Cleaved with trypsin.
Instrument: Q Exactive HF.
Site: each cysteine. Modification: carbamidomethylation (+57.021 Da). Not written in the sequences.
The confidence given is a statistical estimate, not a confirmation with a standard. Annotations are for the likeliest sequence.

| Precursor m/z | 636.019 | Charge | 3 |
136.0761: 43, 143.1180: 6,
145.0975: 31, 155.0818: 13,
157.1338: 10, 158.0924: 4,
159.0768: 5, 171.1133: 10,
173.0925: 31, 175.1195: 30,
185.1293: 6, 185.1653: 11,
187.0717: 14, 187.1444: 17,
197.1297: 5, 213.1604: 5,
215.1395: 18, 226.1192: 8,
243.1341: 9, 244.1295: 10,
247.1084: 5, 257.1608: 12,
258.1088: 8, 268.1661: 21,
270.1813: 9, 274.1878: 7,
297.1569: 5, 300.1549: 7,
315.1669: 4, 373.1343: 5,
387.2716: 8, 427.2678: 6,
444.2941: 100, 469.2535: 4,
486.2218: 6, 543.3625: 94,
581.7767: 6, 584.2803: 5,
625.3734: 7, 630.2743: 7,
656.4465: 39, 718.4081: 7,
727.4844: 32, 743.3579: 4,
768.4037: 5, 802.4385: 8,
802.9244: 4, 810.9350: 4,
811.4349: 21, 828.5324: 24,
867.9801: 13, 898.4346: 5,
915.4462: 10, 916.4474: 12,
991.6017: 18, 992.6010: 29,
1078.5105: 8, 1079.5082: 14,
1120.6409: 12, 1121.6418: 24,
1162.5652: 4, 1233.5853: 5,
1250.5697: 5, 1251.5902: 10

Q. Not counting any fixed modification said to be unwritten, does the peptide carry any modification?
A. No modifications to list.

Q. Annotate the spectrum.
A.
175.1195 y1 +R
274.1878 y2 +V
387.2716 y3 +L
444.2941 y4 +G
543.3625 y5 +V
656.4465 y6 +I
727.4844 y7 +A
828.5324 y8 +T
991.6017 y9 +Y
1120.6409 y10 +E
810.9350 y15++
173.0925 b2 +AT
915.4462 b9
1078.5105 b10 +Y
158.0924 y1-NH3
257.1608 y2-NH3
427.2678 y4-NH3
155.0818 b2-H2O
268.1661 b3-H2O
145.0975 a2
143.1180 LG-CO internal
157.1338 AI-CO internal
159.0768 GE-CO internal
171.1133 LG internal
185.1293 AI internal
185.1653 IV-CO internal
187.0717 GE internal
187.1444 TL-CO internal
197.1297 TL-H2O internal
213.1604 IV internal
215.1395 TL internal
244.1295 DK internal
258.1088 GEA internal
270.1813 IVG internal
300.1549 LGE internal
315.1669 ADK internal
373.1343 GEAD internal
136.0761 imm. Y

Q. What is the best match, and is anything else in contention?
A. {"ATLGEADKEYTAIVGLVR": "99%"}

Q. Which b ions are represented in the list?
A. b2, b9 and b10.

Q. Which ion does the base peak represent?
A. m/z: 444.2941 | Ion: y4 | Description: the last 4 residues (GLVR), charge 1+

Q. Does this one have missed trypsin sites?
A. Missed cleavages: 1; C-terminal to K8.

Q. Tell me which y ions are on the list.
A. y1, y2, y3, y4, y5, y6, y7, y8, y9, y10 and y15.